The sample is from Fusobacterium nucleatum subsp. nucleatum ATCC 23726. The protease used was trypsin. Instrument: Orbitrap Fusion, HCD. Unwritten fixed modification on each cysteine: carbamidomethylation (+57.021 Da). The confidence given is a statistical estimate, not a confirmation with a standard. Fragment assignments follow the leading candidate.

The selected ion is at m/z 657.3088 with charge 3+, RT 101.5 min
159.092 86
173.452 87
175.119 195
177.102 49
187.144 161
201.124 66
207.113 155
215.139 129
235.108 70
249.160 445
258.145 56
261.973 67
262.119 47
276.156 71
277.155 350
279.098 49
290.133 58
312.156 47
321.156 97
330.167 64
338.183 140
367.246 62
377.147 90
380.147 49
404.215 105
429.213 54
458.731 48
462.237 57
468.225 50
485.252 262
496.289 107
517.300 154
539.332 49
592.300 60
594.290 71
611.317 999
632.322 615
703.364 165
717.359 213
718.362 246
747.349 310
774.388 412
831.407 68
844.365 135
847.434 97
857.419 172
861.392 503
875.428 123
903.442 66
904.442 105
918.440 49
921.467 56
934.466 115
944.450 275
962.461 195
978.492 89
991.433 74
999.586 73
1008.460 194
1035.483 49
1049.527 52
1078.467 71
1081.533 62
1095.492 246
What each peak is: {"611.317": "b5", "632.322": "y4", "861.392": "y6", "747.349": "y5", "944.450": "b8-H2O", "485.252": "y3", "1095.492": "y8", "962.461": "b8", "175.119": "y1", "1008.460": "y7", "857.419": "b7-H2O", "207.113": "internal-SF-CO", "338.183": "y2", "844.365": "y6-NH3", "875.428": "b7", "934.466": "a8", "496.289": "b4", "321.156": "y2-NH3", "847.434": "a7", "377.147": "internal-FND", "991.433": "y7-NH3", "594.290": "b5-NH3", "1078.467": "y8-NH3", "235.108": "internal-SF", "367.246": "b3", "429.213": "b7-H2O++", "468.225": "y3-NH3", "380.147": "internal-DYT", "279.098": "internal-DY", "262.119": "internal-FN"}
Candidate peptides:
1. RPIEDYTSFNDFFYR (99%)
Chemical formula: C92H124N22O27 | Calculated mass: 1968.9006 Da | Precursor mass error: +2.0 ppm | Intensity explained: 59% | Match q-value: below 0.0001 | Protein match: Phosphatidylserine decarboxylase proenzyme (psd, D5RBZ9) | Residues the ladder does not order: R1-I3, Y6-T7